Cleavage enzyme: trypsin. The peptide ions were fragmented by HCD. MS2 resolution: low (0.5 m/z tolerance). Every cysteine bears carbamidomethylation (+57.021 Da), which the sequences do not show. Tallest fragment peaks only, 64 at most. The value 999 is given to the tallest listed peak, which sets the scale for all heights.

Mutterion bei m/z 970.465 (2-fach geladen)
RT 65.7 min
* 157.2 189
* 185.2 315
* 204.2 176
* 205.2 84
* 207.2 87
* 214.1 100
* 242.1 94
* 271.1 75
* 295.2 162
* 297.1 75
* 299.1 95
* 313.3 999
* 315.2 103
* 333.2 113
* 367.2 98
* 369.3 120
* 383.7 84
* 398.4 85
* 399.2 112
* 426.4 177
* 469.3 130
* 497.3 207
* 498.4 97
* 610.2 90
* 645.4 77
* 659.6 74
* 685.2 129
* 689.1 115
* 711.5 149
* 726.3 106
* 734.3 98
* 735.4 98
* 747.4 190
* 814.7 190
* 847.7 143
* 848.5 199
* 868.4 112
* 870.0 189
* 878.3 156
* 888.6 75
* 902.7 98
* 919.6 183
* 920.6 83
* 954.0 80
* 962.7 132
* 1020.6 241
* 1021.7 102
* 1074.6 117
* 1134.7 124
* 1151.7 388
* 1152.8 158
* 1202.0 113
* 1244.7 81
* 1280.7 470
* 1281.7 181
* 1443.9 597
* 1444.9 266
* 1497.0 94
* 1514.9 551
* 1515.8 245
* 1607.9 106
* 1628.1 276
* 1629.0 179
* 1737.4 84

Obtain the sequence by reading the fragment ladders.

The precursor's neutral mass is 1938.915 Da, given m/z 970.465 and charge 2+.

From the C-terminus, the y series, with water plus one proton (19.018) as its origin:
y2 204.2: +185.2 = a gap, perhaps A + N, or G + K/Q
y3 333.2: +129.0 = E
y 711.5: +378.3 = a stretch of undetermined residues
y 848.5: +137.0 = H
y 919.6: +71.1 = A
y 1020.6: +101.0 = T
y 1151.7: +131.1 = M
y 1280.7: +129.0 = E
y 1443.9: +163.2 = Y
y 1514.9: +71.0 = A
Taking the last y ion from MH+ leaves 425.0 = a stretch of undetermined residues

b series read N-terminus first; origin at a proton (1.007):
b2 185.2: +184.2 = a gap, perhaps A + L/I, or P + S
b3 313.3: +128.1 = K/Q
b4 426.4: +113.1 = L/I
b 920.6: +494.2 = a stretch of undetermined residues
b 1021.7: +101.1 = T
b 1444.9: +423.2 = a stretch of undetermined residues
b 1607.9: +163.0 = Y
Step from the final b ion to the whole peptide (MH+ - H2O): 314.0 = a gap, perhaps K/Q + W

From b 1444.9, y 711.5 and the neutral mass: 215.5 = a gap, perhaps K/Q + S, or N + T

Putting the steps together: [gap 184.2](K/Q)LAYEMTAH[gap 215.5]YE[gap 185.2]. This is not a full sequence. Each L may be isoleucine.

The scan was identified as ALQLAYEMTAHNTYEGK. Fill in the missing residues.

- AL: calculated 184.121, observed 184.2
- NT: calculated 215.091, observed 215.5
- GK: calculated 185.116, observed 185.2
The peptide's calculated mass is 1938.915 Da.

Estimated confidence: 99%
Ion assignments:
mz,ion
313.3,b3
1443.9,y12
1514.9,y13
1280.7,y11
1151.7,y10
185.2,b2
1444.9,b13
1515.8,y13 iso1
1020.6,y9
848.5,y7
814.7,y14++
919.6,y8
1281.7,y11 iso1
426.4,b4
204.2,y2
1152.8,y10 iso1
711.5,y6
1134.7,y10-NH3
333.2,y3
1607.9,b14
1021.7,b9
902.7,b8-H2O
398.4,a4
920.6,b8
888.6,b16-H2O++